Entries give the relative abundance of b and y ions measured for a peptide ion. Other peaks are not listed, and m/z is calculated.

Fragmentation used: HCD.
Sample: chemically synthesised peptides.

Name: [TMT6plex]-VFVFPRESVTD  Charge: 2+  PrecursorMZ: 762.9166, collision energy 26
pico m/z 134.045, int. 1 (y1)
pico m/z 235.092, int. 20 (y2)
pico m/z 329.239, int. 100 (b1)
pico m/z 334.161, int. 2 (y3)
pico m/z 476.307, int. 26 (b2)
pico m/z 488.303, int. 16 (b6²⁺)
pico m/z 552.824, int. 14 (b7²⁺)
pico m/z 575.375, int. 31 (b3)
pico m/z 596.340, int. 7 (b8²⁺)
pico m/z 645.874, int. 16 (b9²⁺)
pico m/z 696.398, int. 66 (b10²⁺)
pico m/z 722.444, int. 35 (b4)
pico m/z 803.389, int. 22 (y7)
pico m/z 950.458, int. 14 (y8)
pico m/z 1049.526, int. 10 (y9)
pico m/z 1196.595, int. 40 (y10)

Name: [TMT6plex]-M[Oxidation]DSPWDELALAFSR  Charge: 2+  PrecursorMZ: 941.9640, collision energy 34
pico m/z 175.119, int. 24 (y1)
pico m/z 262.151, int. 8 (y2)
pico m/z 377.206, int. 8 (b1)
pico m/z 409.219, int. 8 (y3)
pico m/z 480.257, int. 17 (y4)
pico m/z 492.233, int. 27 (b2)
pico m/z 579.265, int. 17 (b3)
pico m/z 593.341, int. 10 (y5)
pico m/z 664.378, int. 12 (y6)
pico m/z 777.462, int. 24 (y7)
pico m/z 862.397, int. 5 (b5)
pico m/z 906.504, int. 100 (y8)
pico m/z 977.424, int. 16 (b6)
pico m/z 1021.531, int. 11 (y9)
pico m/z 1106.466, int. 12 (b7)
pico m/z 1207.611, int. 7 (y10)
pico m/z 1219.550, int. 4 (b8)
pico m/z 1290.587, int. 7 (b9)
pico m/z 1304.663, int. 59 (y11)
pico m/z 1391.695, int. 75 (y12)
pico m/z 1474.708, int. 2 (b11)
pico m/z 1506.722, int. 19 (y13)

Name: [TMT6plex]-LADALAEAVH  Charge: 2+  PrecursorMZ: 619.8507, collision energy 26
pico m/z 156.077, int. 100 (y1)
pico m/z 255.145, int. 17 (y2)
pico m/z 326.182, int. 8 (y3)
pico m/z 343.254, int. 2 (b1)
pico m/z 414.291, int. 1 (b2)
pico m/z 455.225, int. 3 (y4)
pico m/z 526.262, int. 2 (y5)
pico m/z 529.318, int. 8 (b3)
pico m/z 600.355, int. 3 (b4)
pico m/z 710.383, int. 3 (y7)
pico m/z 713.440, int. 7 (b5)
pico m/z 784.477, int. 5 (b6)
pico m/z 913.519, int. 8 (b7)
pico m/z 984.556, int. 18 (b8)
pico m/z 1083.625, int. 28 (b9)

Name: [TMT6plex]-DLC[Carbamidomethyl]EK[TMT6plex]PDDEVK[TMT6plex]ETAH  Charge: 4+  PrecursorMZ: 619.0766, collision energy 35
pico m/z 156.077, int. 96 (y1)
pico m/z 227.114, int. 15 (y2)
pico m/z 328.162, int. 3 (y3)
pico m/z 345.197, int. 12 (b1)
pico m/z 458.281, int. 3 (b2)
pico m/z 521.790, int. 3 (y7²⁺)
pico m/z 552.810, int. 28 (b5²⁺)
pico m/z 618.312, int. 5 (b3)
pico m/z 619.332, int. 100 (y12³⁺)
pico m/z 658.850, int. 18 (b7²⁺)
pico m/z 673.034, int. 17 (b11³⁺)
pico m/z 685.344, int. 3 (y10²⁺)
pico m/z 716.048, int. 21 (b12³⁺)
pico m/z 716.363, int. 35 (b8²⁺)
pico m/z 747.354, int. 6 (b4)
pico m/z 749.731, int. 26 (b13³⁺)
pico m/z 773.410, int. 35 (b14³⁺)
pico m/z 780.884, int. 14 (b9²⁺)
pico m/z 814.462, int. 3 (y5)
pico m/z 830.419, int. 3 (b10²⁺)
pico m/z 1073.569, int. 2 (b12²⁺)

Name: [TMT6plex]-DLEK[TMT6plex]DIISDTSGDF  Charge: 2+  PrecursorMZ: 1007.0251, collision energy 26
pico m/z 345.197, int. 14 (b1)
pico m/z 425.167, int. 2 (y4)
pico m/z 458.281, int. 3 (b2)
pico m/z 526.214, int. 3 (y5)
pico m/z 643.392, int. 36 (b7²⁺)
pico m/z 686.908, int. 8 (b8²⁺)
pico m/z 728.273, int. 8 (y7)
pico m/z 744.422, int. 88 (b9²⁺)
pico m/z 794.945, int. 27 (b10²⁺)
pico m/z 838.461, int. 24 (b11²⁺)
pico m/z 841.357, int. 3 (y8)
pico m/z 866.972, int. 13 (b12²⁺)
pico m/z 924.486, int. 100 (b13²⁺)
pico m/z 944.582, int. 4 (b4)
pico m/z 954.441, int. 5 (y9)
pico m/z 1059.609, int. 13 (b5)
pico m/z 1172.693, int. 4 (b6)
pico m/z 1285.777, int. 7 (b7)

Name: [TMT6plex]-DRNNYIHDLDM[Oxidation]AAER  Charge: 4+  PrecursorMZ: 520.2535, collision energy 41
pico m/z 175.119, int. 30 (y1)
pico m/z 251.153, int. 4 (b2²⁺)
pico m/z 304.162, int. 7 (y2)
pico m/z 308.174, int. 2 (b3²⁺)
pico m/z 345.197, int. 4 (b1)
pico m/z 365.196, int. 24 (b4²⁺)
pico m/z 375.199, int. 22 (y3)
pico m/z 381.535, int. 22 (b7³⁺)
pico m/z 419.877, int. 48 (b8³⁺)
pico m/z 446.236, int. 43 (y4)
pico m/z 446.727, int. 75 (b5²⁺)
pico m/z 457.572, int. 2 (b9³⁺)
pico m/z 495.914, int. 20 (b10³⁺)
pico m/z 503.269, int. 100 (b6²⁺)
pico m/z 571.799, int. 18 (b7²⁺)
pico m/z 593.271, int. 4 (y5)
pico m/z 629.312, int. 39 (b8²⁺)
pico m/z 685.854, int. 2 (b9²⁺)
pico m/z 708.298, int. 6 (y6)
pico m/z 729.384, int. 2 (b4)
pico m/z 743.368, int. 6 (b10²⁺)
pico m/z 892.447, int. 9 (b5)
pico m/z 1005.531, int. 6 (b6)

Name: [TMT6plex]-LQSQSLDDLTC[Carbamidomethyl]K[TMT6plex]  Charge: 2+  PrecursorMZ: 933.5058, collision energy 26
pico m/z 343.254, int. 56 (b1)
pico m/z 376.276, int. 34 (y1)
pico m/z 471.313, int. 52 (b2)
pico m/z 536.306, int. 31 (y2)
pico m/z 558.345, int. 22 (b3)
pico m/z 637.354, int. 31 (y3)
pico m/z 686.403, int. 33 (b4)
pico m/z 750.438, int. 100 (y4)
pico m/z 762.382, int. 5 (y11²⁺)
pico m/z 773.435, int. 23 (b5)
pico m/z 865.465, int. 83 (y5)
pico m/z 886.520, int. 21 (b6)
pico m/z 980.492, int. 33 (y6)
pico m/z 1001.547, int. 75 (b7)
pico m/z 1093.576, int. 19 (y7)
pico m/z 1116.573, int. 89 (b8)
pico m/z 1180.608, int. 35 (y8)
pico m/z 1229.657, int. 19 (b9)
pico m/z 1308.667, int. 13 (y9)
pico m/z 1330.705, int. 15 (b10)
pico m/z 1395.699, int. 39 (y10)
pico m/z 1523.757, int. 28 (y11)

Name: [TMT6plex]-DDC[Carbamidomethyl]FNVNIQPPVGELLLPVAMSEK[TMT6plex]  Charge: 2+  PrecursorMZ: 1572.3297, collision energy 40
pico m/z 345.197, int. 17 (b1)
pico m/z 376.276, int. 37 (y1)
pico m/z 460.224, int. 55 (b2)
pico m/z 505.318, int. 14 (y2)
pico m/z 592.350, int. 30 (y3)
pico m/z 620.255, int. 28 (b3)
pico m/z 723.391, int. 21 (y4)
pico m/z 767.323, int. 24 (b4)
pico m/z 794.428, int. 29 (y5)
pico m/z 881.366, int. 90 (b5)
pico m/z 893.496, int. 3 (y6)
pico m/z 905.023, int. 3 (y15²⁺)
pico m/z 980.435, int. 47 (b6)
pico m/z 990.549, int. 100 (y7)
pico m/z 1094.477, int. 83 (b7)
pico m/z 1103.633, int. 18 (y8)
pico m/z 1207.562, int. 29 (b8)
pico m/z 1216.717, int. 6 (y9)
pico m/z 1329.801, int. 4 (y10)
pico m/z 1335.620, int. 25 (b9)
pico m/z 1458.844, int. 1 (y11)
pico m/z 1515.865, int. 4 (y12)
pico m/z 1711.987, int. 2 (y14)
pico m/z 1809.039, int. 8 (y15)

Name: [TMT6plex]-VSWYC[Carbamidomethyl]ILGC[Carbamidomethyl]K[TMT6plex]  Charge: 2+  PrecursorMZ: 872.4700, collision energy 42
pico m/z 329.239, int. 93 (b1)
pico m/z 376.276, int. 44 (y1)
pico m/z 416.271, int. 100 (b2)
pico m/z 536.306, int. 23 (y2)
pico m/z 593.328, int. 68 (y3)
pico m/z 602.350, int. 42 (b3)
pico m/z 706.412, int. 37 (y4)
pico m/z 765.413, int. 26 (b4)
pico m/z 819.496, int. 11 (y5)
pico m/z 925.444, int. 34 (b5)
pico m/z 979.527, int. 10 (y6)
pico m/z 1038.528, int. 8 (b6)
pico m/z 1142.590, int. 6 (y7)
pico m/z 1151.612, int. 4 (b7)
pico m/z 1208.634, int. 2 (b8)
pico m/z 1328.669, int. 2 (y8)
pico m/z 1415.701, int. 2 (y9)

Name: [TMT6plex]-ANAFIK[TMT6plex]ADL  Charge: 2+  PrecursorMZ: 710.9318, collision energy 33
pico m/z 301.207, int. 15 (b1)
pico m/z 415.250, int. 10 (b2)
pico m/z 486.287, int. 8 (b3)
pico m/z 552.352, int. 25 (b6²⁺)
pico m/z 587.871, int. 12 (b7²⁺)
pico m/z 633.356, int. 19 (b4)
pico m/z 645.385, int. 100 (b8²⁺)
pico m/z 675.424, int. 11 (y4)
pico m/z 746.440, int. 13 (b5)
pico m/z 788.508, int. 6 (y5)
pico m/z 935.576, int. 8 (y6)
pico m/z 1006.613, int. 10 (y7)
pico m/z 1120.656, int. 8 (y8)

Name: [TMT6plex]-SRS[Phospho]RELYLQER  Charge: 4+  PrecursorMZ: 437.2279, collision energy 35
pico m/z 175.119, int. 100 (y1)
pico m/z 304.162, int. 35 (y2)
pico m/z 309.153, int. 18 (b5³⁺)
pico m/z 317.202, int. 5 (b1)
pico m/z 346.848, int. 10 (b6³⁺)
pico m/z 432.220, int. 82 (y3)
pico m/z 463.226, int. 14 (b5²⁺)
pico m/z 519.768, int. 27 (b6²⁺)
pico m/z 545.304, int. 58 (y4)
pico m/z 553.801, int. 8 (y8²⁺)
pico m/z 601.300, int. 20 (b7²⁺)
pico m/z 708.367, int. 16 (y5)
pico m/z 821.452, int. 6 (y6)